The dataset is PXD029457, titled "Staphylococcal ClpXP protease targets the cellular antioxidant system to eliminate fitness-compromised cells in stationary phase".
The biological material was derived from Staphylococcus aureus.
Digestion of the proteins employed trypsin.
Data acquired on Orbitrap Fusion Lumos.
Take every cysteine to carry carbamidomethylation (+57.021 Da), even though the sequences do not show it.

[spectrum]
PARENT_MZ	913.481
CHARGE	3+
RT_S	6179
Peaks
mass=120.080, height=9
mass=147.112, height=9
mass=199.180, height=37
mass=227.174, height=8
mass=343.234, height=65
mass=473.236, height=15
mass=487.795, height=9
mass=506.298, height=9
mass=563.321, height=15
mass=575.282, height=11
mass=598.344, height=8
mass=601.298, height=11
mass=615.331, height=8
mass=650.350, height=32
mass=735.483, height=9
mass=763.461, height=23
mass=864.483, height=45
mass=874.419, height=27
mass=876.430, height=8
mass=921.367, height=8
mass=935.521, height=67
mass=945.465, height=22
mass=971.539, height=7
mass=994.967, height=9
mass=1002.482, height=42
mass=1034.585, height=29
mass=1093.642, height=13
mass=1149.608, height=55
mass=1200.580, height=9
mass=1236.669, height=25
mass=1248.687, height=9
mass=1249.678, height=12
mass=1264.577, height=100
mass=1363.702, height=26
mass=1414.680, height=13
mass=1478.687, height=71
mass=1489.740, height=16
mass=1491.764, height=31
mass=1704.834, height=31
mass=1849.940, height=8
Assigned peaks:
mz,ion
147.112,y1
343.234,y3
506.298,y4
563.321,y5
650.350,y6
864.483,y8
935.521,y9
1034.585,y10
1149.608,y11
1248.687,y12
1363.702,y13
227.174,b2
971.539,b8
1704.834,b15
199.180,a2
598.344,PLHHL internal
120.080,imm F
ID: LLPLHHLM(+15.99)EAGFDVDVATLSGYPVK
Probability: 95%
Mods: oxidation on M8
Formula: C126H196N30O36S
Matched intensity: 48%
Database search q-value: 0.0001
Measured neutral mass: 2737.421 Da
Termini: one end was not made by the enzyme
Order not shown by the fragments: P3-M8, E9-F12, T18-L19, P23-V24